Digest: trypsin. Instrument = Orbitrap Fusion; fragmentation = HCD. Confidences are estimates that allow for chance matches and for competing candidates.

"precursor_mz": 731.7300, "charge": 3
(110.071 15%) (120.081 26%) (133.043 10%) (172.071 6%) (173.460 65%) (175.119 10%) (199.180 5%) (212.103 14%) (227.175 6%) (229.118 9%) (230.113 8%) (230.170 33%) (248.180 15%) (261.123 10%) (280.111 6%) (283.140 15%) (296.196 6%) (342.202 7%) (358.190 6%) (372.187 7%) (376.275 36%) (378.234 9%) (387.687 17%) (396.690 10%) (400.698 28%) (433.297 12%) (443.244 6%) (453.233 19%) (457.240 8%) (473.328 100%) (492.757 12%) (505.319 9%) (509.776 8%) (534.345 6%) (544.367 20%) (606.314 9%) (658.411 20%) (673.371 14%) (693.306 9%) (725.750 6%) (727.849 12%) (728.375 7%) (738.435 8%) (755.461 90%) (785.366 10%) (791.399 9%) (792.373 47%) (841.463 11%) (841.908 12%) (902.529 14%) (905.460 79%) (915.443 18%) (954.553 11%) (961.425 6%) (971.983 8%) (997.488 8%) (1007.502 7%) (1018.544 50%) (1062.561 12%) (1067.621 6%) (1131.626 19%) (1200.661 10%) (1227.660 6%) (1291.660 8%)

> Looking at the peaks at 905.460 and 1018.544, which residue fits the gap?
Here the gap is 113.084, a match for leucine or isoleucine (L/I) with its residue mass of 113.084.

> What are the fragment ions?
376.275 is y1; 473.328 is y2; 544.367 is y3; 658.411 is y4; 755.461 is y5; 378.234 is y5^2+; 902.529 is y6; 1062.561 is y7; 693.306 is b4; 792.373 is b5; 905.460 is b6; 1018.544 is b7; 1131.626 is b8; 1291.660 is b9; 738.435 is y5-NH3; 728.375 is b5-CH4SO; 841.463 is b6-CH4SO; 1227.660 is b9-CH4SO; 199.180 is int. IL-CO; 212.103 is int. PN; 227.175 is int. IL; 283.140 is int. PNA; 120.081 is imm. F; 133.043 is imm. C(cam); 230.170 is whole tag

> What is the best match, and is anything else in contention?
(tmt)-DNM(ox)SVILIC(cam)FPNAPK(tmt)
ID confidence: firm